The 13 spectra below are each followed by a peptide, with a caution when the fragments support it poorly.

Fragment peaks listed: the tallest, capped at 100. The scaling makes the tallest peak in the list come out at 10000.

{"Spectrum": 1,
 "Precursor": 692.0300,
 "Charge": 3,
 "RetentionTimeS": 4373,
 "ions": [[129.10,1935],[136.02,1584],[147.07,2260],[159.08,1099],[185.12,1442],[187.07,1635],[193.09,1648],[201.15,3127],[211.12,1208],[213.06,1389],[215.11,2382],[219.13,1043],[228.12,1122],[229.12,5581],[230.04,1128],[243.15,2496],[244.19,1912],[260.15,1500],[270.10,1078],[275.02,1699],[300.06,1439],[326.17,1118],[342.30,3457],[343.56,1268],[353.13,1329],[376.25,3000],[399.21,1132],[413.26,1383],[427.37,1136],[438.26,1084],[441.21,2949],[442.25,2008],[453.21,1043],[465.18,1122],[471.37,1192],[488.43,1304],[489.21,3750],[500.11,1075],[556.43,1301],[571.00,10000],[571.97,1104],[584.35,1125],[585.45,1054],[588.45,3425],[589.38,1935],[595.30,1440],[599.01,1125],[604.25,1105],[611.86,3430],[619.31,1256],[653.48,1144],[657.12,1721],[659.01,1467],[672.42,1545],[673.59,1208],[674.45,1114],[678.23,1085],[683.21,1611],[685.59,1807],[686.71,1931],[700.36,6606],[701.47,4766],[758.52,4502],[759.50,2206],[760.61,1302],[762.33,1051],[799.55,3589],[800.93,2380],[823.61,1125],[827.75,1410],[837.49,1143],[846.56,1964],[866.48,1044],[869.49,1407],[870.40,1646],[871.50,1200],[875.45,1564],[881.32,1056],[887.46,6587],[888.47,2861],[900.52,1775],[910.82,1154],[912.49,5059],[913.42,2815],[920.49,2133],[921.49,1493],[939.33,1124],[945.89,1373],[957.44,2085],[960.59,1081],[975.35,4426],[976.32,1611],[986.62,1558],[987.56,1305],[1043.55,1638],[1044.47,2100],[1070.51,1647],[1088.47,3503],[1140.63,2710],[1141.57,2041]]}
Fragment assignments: none made
ID: unknown
Precursor neutral mass: 2073.068 Da

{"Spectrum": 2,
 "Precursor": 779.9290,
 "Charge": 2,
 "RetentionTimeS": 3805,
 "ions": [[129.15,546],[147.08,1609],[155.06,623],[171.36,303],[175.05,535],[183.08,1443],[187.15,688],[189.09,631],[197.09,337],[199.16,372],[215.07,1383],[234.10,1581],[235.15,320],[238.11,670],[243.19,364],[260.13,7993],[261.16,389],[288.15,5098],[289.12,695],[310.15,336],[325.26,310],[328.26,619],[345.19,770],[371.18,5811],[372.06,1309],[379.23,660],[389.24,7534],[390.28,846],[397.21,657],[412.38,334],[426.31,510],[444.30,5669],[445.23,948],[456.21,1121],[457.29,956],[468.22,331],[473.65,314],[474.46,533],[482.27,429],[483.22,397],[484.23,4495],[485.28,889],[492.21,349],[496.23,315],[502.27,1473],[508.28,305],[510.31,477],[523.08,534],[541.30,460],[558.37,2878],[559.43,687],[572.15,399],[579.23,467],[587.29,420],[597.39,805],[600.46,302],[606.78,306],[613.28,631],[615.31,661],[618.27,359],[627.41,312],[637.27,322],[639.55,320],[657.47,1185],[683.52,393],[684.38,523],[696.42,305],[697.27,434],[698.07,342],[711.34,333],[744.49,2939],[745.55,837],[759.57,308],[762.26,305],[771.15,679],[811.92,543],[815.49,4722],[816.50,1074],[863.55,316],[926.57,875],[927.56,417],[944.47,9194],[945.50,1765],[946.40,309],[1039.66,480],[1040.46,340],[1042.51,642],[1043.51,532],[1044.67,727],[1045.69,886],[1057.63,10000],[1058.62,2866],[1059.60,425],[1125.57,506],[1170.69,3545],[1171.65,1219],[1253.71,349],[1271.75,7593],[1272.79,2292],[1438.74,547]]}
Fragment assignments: 234.10: y2+, 444.30: y4+, 558.37: y5+, 657.47: y6+, 815.49: y8+, 944.47: y9+, 1057.63: y10+, 1170.69: y11+, 1271.75: y12+, 288.15: b2+, 389.24: b3+, 502.27: b4+, 615.31: b5+, 129.15: y1-H2O+, 426.31: y4-H2O+, 541.30: y5-NH3+, 926.57: y9-H2O+, 1039.66: y10-H2O+, 1253.71: y12-H2O+, 371.18: b3-H2O+, 484.23: b4-H2O+, 597.39: b5-H2O+, 260.13: a2+, 147.08: a1+ or y1+, 744.49: y7+ or b6+, 372.06: b3-H2O+ isotope, 390.28: b3+ isotope, 445.23: y4+ isotope, 485.28: b4-H2O+ isotope, 559.43: y5+ isotope, 816.50: y8+ isotope, 945.50: y9+ isotope, 1040.46: y10-H2O+ isotope, 1058.62: y10+ isotope, 1171.65: y11+ isotope, 1272.79: y12+ isotope
ID: C(pam)LTIIEASVNPISK
Certainty: 75%
Competing matches: something else 25%
Precursor neutral mass: 1557.843 Da

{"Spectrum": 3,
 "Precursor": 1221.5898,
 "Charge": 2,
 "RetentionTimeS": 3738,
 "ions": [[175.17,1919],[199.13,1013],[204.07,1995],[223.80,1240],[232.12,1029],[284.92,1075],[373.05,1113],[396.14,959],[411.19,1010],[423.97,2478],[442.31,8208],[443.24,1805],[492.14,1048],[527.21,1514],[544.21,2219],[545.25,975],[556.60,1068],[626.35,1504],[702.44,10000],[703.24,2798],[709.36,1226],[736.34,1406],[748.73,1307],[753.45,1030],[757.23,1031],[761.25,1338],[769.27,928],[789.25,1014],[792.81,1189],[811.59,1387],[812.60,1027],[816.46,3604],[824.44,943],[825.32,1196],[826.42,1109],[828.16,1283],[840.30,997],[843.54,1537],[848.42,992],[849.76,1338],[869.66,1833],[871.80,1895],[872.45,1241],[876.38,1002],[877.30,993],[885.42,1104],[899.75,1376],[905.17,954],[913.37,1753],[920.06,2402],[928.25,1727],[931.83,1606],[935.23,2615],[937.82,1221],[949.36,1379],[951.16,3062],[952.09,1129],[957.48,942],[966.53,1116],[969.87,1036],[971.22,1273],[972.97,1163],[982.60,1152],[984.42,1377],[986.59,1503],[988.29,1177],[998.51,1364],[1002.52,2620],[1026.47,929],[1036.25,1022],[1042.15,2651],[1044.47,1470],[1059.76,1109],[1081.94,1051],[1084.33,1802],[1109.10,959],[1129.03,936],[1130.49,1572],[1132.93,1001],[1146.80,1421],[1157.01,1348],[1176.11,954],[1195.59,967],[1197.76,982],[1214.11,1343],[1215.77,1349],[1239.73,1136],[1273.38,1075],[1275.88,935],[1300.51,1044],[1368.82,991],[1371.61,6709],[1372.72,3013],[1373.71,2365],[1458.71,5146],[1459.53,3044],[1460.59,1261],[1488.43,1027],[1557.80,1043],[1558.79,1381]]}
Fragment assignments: 175.17: y1+, 232.12: y2+, 442.31: y4+, 702.44: y6+, 816.46: y7+, 1002.52: y8+, 1130.49: y9+, 1371.61: y12+, 1458.71: y13+, 1557.80: y14+, 885.42: b8+, 984.42: b9+, 753.45: b7-NH3+, 966.53: b9-H2O+, 199.13: a2+, 443.24: y4+ isotope, 1372.72: y12+ isotope, 1459.53: y13+ isotope
ID: ILDNGQEDVSPSGQWNPYPLGR
Certainty: 90%
PTMs: none | Chemical formula: C107H160N30O36 | Explained intensity: 33% | Precursor neutral mass: 2441.165 Da

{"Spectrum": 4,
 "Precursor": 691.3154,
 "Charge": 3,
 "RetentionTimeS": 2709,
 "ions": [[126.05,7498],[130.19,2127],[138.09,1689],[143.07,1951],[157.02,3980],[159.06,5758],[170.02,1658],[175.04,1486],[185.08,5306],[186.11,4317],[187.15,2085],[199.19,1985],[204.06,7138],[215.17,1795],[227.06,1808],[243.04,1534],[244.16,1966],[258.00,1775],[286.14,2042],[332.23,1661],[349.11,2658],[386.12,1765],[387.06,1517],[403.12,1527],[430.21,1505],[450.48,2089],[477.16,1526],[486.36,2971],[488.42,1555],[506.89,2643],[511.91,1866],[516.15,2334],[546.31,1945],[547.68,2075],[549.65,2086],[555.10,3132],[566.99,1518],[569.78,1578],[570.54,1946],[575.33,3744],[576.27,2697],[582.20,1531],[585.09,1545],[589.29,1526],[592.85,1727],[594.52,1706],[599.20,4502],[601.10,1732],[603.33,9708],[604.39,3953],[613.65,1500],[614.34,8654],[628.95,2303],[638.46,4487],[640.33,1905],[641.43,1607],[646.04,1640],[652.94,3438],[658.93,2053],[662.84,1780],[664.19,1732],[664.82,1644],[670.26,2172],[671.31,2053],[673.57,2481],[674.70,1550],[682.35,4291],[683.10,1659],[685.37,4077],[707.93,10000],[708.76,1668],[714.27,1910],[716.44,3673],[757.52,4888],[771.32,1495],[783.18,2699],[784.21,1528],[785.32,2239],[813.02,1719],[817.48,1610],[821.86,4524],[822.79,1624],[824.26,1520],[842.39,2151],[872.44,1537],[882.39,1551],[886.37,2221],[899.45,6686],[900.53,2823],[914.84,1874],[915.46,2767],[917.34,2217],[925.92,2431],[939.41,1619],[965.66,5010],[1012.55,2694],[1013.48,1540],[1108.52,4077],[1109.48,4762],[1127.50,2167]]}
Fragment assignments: 349.11: y2+, 486.36: y3+, 599.20: y4+, 714.27: y5+, 785.32: y6+, 842.39: y7+, 899.45: y8+, 1012.55: y9+, 1127.50: y10+, 628.95: y11++, 707.93: y13++, 757.52: y14++, 821.86: y15++, 886.37: y16++, 914.84: y17++, 965.66: y18++, 143.07: b2+, 244.16: b3+, 430.21: b5+, 640.33: b7-H2O+, 685.37: prec-H2O+++, 900.53: y8+ isotope, 1013.48: y9+ isotope
ID: AATGEEVSAEDLGGADLHC(cam)R(me)
Certainty: 80%
Competing matches: AATGEEVSAEDLGGAD(me)LHC(cam)R 10%
The site of the modification is ambiguous.
Precursor neutral mass: 2070.924 Da

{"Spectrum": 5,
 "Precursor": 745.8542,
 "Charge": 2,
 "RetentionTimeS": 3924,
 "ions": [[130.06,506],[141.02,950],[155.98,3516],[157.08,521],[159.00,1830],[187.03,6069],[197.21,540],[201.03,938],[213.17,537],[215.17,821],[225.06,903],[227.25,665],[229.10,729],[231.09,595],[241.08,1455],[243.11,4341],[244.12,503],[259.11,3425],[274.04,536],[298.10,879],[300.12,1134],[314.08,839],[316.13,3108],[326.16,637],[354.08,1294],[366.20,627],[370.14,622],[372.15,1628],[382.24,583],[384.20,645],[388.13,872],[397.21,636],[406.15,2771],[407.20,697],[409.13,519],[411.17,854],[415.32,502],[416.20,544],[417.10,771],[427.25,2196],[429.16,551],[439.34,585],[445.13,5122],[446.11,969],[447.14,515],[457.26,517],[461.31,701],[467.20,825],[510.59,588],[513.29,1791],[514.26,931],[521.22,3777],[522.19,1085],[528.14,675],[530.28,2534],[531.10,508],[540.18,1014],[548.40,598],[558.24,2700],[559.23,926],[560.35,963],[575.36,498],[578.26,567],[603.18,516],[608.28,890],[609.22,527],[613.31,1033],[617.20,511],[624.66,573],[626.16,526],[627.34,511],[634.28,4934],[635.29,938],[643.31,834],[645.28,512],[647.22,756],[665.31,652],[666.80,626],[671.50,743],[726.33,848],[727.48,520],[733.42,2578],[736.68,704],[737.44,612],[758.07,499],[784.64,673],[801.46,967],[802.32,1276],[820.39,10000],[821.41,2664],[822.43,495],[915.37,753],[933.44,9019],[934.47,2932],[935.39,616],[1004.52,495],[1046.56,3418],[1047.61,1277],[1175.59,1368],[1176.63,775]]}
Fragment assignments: 155.98: y1+, 243.11: y2+, 406.15: y3+, 521.22: y4+, 634.28: y5+, 733.42: y6+, 820.39: y7+, 411.17: y7++, 933.44: y8+, 467.20: y8++, 1046.56: y9+, 1175.59: y10+, 187.03: b2+, 316.13: b3+, 445.13: b4+, 558.24: b5+, 225.06: y2-H2O+, 388.13: y3-H2O+, 915.37: y8-H2O+, 298.10: b3-H2O+, 427.25: b4-H2O+, 540.18: b5-H2O+, 159.00: a2+, 417.10: a4+, 530.28: a5+, 643.31: a6+, 407.20: y3+ isotope, 446.11: b4+ isotope, 522.19: y4+ isotope, 559.23: b5+ isotope, 635.29: y5+ isotope, 821.41: y7+ isotope, 934.47: y8+ isotope, 1047.61: y9+ isotope, 1176.63: y10+ isotope
ID: GEEEIISVLDYSH
Certainty: 99%
PTMs: none | Chemical formula: C65H99N15O25 | Explained intensity: 65% | Precursor neutral mass: 1489.694 Da

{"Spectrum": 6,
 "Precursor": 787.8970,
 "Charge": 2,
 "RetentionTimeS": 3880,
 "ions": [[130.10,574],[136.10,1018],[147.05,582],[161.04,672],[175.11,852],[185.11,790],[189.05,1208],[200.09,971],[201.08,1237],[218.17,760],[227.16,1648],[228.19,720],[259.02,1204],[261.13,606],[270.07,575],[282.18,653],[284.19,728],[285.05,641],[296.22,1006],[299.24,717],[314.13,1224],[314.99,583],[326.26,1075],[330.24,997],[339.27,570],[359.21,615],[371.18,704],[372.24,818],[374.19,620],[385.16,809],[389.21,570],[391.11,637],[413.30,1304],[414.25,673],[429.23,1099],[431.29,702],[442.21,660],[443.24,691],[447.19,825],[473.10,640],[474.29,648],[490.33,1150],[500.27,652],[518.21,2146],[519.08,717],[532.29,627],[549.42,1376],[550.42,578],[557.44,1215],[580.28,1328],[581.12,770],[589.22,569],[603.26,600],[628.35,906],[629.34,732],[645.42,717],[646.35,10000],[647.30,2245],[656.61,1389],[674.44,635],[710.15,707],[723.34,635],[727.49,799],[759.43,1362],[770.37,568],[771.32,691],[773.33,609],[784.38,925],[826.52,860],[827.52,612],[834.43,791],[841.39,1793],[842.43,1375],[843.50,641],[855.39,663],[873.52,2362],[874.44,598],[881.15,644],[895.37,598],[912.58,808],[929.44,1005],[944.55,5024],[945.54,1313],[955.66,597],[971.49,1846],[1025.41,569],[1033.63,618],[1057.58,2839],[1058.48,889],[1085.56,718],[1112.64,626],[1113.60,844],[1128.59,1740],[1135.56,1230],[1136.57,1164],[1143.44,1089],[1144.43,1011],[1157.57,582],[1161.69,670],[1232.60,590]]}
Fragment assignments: 147.05: y1+, 646.35: y6+, 201.08: b2+, 429.23: b4+, 557.44: b5+, 628.35: b6+, 727.49: b7+, 929.44: b9+, 1157.57: b11+, 130.10: y1-NH3+, 500.27: y5-NH3+, 1128.59: y11-H2O+, 299.24: b3-NH3+, 647.30: y6+ isotope
ID: EAN(deam)IQAVDSEVGLTK
Certainty: 50%
Competing matches: QSVVQSGRSEAGVDR 5%; something else 45%
More than one sequence is compatible with the scan.
Precursor neutral mass: 1573.779 Da

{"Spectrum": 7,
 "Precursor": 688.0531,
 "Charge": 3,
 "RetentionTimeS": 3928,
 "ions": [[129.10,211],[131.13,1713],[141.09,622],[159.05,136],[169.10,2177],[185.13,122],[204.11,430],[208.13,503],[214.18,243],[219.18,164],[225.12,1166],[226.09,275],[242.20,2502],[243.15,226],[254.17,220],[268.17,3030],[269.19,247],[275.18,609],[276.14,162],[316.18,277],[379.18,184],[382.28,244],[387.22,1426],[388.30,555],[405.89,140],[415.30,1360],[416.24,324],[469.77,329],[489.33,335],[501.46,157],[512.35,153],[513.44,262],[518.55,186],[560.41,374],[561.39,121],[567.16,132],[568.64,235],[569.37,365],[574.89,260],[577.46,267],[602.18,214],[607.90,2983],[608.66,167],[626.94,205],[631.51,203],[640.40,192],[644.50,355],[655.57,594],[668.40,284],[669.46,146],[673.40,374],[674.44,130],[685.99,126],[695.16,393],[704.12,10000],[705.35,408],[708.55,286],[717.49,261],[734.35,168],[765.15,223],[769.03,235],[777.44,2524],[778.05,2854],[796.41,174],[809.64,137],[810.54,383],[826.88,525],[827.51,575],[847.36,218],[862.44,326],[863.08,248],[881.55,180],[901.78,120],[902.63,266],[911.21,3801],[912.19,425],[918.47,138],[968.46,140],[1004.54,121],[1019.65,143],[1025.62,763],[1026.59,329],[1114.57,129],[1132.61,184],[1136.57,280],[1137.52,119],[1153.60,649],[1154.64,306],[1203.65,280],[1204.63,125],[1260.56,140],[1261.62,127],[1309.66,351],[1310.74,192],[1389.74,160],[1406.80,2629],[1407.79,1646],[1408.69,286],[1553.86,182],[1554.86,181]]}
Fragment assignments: none made
ID: no reliable match
Precursor neutral mass: 2061.137 Da

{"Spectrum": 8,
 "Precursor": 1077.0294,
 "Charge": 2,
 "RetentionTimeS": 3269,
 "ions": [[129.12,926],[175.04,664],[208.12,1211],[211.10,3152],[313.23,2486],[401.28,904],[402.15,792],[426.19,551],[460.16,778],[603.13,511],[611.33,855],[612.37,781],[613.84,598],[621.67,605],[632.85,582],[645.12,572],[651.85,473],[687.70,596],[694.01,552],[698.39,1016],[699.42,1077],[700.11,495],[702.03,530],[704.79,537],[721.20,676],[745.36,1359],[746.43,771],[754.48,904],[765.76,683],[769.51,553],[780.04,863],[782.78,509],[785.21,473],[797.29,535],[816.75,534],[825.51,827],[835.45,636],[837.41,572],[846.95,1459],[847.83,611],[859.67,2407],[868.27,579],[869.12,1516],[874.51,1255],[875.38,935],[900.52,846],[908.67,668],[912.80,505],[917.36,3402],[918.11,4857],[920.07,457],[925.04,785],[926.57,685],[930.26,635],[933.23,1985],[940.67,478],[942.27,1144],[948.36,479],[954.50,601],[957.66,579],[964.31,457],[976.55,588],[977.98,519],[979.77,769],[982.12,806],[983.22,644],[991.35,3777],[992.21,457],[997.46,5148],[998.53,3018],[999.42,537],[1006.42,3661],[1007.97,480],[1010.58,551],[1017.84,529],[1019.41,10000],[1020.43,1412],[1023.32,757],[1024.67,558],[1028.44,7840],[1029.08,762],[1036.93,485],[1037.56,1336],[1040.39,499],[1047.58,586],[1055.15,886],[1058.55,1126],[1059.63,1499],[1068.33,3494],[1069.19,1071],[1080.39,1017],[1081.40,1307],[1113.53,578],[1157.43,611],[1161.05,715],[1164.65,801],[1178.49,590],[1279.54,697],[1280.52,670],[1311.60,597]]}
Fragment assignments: 175.04: y1+, 401.28: y3+, 611.33: y5+, 698.39: y6+, 900.52: y8+, 997.46: y9+, 1178.49: y10+, 1279.54: y11+, 825.51: y14++, 869.12: y15++, 917.36: y16++, 991.35: y17++, 745.36: b7+, 874.51: b8+, 1080.39: y10-H3PO4+, 942.27: y17-H3PO4++, 982.12: y17-H2O++, 1058.55: b10-H3PO4+, 1028.44: prec-H3PO4++, 1068.33: prec-H2O++, 746.43: b7+ isotope, 998.53: y9+ isotope, 1280.52: y11+ isotope
ID: TAFPSKLETT(ph)PTTSPLPER
Certainty: 70%
Competing matches: TAFPSKLET(ph)TPTTSPLPER 20%
The site of the modification is ambiguous.
Precursor neutral mass: 2152.044 Da

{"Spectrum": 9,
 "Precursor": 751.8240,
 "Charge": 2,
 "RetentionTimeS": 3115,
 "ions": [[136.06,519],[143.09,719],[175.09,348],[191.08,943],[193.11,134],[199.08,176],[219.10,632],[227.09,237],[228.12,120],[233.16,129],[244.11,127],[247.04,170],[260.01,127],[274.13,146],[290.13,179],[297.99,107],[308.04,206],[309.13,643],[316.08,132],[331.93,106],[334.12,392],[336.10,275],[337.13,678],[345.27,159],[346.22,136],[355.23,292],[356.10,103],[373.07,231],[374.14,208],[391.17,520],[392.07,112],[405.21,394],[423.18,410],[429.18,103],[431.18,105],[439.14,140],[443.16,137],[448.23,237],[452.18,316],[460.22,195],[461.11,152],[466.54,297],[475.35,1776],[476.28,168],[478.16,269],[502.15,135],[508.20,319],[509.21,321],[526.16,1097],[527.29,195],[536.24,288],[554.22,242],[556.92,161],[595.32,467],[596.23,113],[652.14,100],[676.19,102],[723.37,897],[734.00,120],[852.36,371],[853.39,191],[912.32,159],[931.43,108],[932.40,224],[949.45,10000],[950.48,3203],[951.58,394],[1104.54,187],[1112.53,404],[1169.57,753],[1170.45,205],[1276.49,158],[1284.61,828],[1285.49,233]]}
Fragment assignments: 175.09: y1+, 448.23: y3+, 595.32: y4+, 723.37: y5+, 852.36: y6+, 949.45: y7+, 475.35: y7++, 1112.53: y8+, 1169.57: y9+, 1284.61: y10+, 219.10: b2+, 334.12: b3+, 391.17: b4+, 554.22: b5+, 932.40: y7-NH3+, 373.07: b4-H2O+, 536.24: b5-H2O+, 191.08: a2+, 526.16: a5+, 136.06: imm(Y), 392.07: b4+ isotope, 596.23: y4+ isotope, 853.39: y6+ isotope, 950.48: y7+ isotope, 1170.45: y9+ isotope, 1285.49: y10+ isotope
ID: SMDGYPEQFC(pam)VR
Certainty: 75%
Competing matches: something else 25%
Precursor neutral mass: 1501.633 Da

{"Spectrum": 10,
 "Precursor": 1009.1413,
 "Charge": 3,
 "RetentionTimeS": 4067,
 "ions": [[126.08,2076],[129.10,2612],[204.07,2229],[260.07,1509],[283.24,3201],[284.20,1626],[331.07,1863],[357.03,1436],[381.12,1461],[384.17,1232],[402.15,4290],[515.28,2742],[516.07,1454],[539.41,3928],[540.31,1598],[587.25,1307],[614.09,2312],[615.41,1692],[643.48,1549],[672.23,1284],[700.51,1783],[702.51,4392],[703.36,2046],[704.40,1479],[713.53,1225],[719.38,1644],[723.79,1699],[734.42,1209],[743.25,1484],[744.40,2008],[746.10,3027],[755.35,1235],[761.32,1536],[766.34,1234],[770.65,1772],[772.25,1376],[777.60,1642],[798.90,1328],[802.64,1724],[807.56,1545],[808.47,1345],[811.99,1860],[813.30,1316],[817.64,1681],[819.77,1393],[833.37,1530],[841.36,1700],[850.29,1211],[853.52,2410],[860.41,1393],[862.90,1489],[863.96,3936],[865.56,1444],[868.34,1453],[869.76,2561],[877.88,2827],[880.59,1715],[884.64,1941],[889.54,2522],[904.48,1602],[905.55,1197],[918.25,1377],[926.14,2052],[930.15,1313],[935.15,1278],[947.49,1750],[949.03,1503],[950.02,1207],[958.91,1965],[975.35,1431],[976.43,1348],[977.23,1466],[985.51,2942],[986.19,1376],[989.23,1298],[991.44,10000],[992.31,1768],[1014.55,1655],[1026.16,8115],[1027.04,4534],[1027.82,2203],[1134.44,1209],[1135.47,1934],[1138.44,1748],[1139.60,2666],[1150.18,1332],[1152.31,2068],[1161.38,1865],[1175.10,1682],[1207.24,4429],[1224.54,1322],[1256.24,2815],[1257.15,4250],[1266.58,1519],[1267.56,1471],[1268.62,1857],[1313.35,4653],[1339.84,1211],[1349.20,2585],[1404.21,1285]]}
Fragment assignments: none made
ID: unassigned
Precursor neutral mass: 3024.402 Da

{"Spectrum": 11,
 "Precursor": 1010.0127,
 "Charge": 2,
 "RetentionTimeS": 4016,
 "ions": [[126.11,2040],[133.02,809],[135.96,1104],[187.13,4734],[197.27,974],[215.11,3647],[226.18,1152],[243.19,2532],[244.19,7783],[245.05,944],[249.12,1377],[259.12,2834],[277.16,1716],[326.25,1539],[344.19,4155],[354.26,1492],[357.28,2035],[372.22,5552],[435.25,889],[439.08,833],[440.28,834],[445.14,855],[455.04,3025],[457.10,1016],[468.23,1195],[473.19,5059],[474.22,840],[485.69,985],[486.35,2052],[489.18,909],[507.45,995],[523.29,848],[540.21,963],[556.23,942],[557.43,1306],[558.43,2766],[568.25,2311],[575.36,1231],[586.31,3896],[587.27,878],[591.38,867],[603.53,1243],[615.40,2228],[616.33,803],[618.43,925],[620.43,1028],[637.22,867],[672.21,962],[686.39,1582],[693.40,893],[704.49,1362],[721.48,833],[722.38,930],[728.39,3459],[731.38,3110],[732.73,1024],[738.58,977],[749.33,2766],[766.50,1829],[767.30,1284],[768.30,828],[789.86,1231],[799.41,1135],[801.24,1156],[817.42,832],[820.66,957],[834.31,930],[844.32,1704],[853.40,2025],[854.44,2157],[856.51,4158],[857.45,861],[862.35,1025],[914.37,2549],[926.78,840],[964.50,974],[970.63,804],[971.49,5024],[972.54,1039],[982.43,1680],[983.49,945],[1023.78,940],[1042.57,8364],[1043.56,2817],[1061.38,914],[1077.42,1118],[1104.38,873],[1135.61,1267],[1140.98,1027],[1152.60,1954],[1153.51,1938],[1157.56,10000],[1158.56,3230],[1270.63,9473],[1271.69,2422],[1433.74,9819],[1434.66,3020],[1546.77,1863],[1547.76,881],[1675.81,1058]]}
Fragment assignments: 244.19: y2+, 357.28: y3+, 486.35: y4+, 615.40: y5+, 728.39: y6+, 856.51: y7+, 971.49: y8+, 1042.57: y9+, 1157.56: y10+, 1270.63: y11+, 1433.74: y12+, 1546.77: y13+, 1675.81: y14+, 215.11: b2+, 344.19: b3+, 473.19: b4+, 586.31: b5+, 749.33: b6+, 862.35: b7+, 226.18: y2-H2O+, 468.23: y4-H2O+, 326.25: b3-H2O+, 568.25: b5-H2O+, 731.38: b6-H2O+, 187.13: a2+, 445.14: a4+, 135.96: imm(Y), 474.22: b4+ isotope, 587.27: b5+ isotope, 616.33: y5+ isotope, 857.45: y7+ isotope, 972.54: y8+ isotope, 1043.56: y9+ isotope, 1158.56: y10+ isotope, 1271.69: y11+ isotope, 1434.66: y12+ isotope, 1547.76: y13+ isotope
ID: TLEELYLDAN(deam)QIEELPK
Certainty: 80%
Competing matches: TLEELYLDANQ(deam)IEELPK 15%
The site of the modification is ambiguous.
Precursor neutral mass: 2018.011 Da

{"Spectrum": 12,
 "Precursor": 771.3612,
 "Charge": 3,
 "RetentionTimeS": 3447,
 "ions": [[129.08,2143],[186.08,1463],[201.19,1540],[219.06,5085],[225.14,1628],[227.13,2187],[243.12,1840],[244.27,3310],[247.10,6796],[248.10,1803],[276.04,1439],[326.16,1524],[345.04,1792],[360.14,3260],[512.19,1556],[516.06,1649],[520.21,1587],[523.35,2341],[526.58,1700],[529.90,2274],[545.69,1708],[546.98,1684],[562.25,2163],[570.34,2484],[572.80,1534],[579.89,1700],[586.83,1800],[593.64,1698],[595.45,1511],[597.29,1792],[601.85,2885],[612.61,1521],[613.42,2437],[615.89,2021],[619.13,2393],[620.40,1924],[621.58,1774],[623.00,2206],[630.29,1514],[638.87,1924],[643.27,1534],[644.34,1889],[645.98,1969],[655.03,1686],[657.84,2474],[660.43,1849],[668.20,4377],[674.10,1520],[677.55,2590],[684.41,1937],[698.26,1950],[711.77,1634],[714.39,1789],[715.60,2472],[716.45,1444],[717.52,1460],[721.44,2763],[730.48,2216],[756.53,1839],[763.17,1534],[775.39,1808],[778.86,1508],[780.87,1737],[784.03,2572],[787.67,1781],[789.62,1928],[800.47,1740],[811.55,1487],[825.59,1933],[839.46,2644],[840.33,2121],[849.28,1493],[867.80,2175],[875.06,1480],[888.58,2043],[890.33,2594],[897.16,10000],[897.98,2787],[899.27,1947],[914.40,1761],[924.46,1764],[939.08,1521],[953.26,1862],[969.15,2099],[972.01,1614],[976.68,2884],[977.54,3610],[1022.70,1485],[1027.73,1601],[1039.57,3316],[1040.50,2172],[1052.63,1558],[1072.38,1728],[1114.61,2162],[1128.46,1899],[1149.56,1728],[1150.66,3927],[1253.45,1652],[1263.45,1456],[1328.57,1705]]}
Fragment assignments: 244.27: y2+, 1052.63: y9+, 1149.56: y10+, 784.03: y13++, 897.16: y15++, 247.10: b2+, 360.14: b3+, 520.21: b4+, 129.08: y1-H2O+, 227.13: y2-NH3+, 219.06: a2+
ID: FVLC(cam)PEC(pam)ENPETDLHVNPK
Certainty: 50%
Competing matches: something else 50%
Precursor neutral mass: 2311.062 Da

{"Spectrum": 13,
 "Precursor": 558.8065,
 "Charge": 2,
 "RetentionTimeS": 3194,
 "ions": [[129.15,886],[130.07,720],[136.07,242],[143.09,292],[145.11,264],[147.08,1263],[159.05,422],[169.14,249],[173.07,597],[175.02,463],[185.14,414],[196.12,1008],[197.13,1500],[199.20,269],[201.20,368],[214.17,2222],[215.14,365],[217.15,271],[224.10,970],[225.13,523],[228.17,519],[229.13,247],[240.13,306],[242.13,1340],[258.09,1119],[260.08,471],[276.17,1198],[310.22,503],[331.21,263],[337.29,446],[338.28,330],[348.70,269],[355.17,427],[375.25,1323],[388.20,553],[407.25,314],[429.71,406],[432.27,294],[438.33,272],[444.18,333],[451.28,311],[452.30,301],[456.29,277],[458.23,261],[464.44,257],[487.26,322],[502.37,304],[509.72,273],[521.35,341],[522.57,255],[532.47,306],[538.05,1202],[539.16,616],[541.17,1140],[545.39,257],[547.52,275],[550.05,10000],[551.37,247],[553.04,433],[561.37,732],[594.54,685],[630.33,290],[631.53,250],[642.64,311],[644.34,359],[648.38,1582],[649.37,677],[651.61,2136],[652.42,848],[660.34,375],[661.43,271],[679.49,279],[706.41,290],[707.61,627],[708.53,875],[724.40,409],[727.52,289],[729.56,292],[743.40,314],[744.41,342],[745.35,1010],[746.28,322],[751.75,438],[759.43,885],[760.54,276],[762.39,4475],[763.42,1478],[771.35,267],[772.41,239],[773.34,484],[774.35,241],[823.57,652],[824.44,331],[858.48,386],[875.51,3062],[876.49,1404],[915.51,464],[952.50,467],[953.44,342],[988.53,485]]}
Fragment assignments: 147.08: y1+, 260.08: y2+, 487.26: y4+, 762.39: y6+, 988.53: y8+, 258.09: b2+, 630.33: b5+, 129.15: y1-H2O+, 242.13: y2-H2O+, 745.35: y6-NH3+, 240.13: b2-H2O+, 952.50: b8-H2O+, 550.05: prec-H2O++, 746.28: y6-NH3+ isotope, 763.42: y6+ isotope
ID: QQ(deam)PFQNLLK
Certainty: 95%
PTMs: deamidation on Q2 | Chemical formula: C51H81N13O15 | Explained intensity: 34% | Precursor neutral mass: 1115.598 Da

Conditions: Taxonomy: Homo sapiens. Conditions of this sample: strain: HEK293T; material: cells; treatment: biotin; extract: streptavidin pull-down of biotinylated proteins. Protease used: trypsin. Fragmentation was carried out by HCD, with Orbitrap Fusion as the instrument. MS2 resolution: low (0.5 m/z tolerance).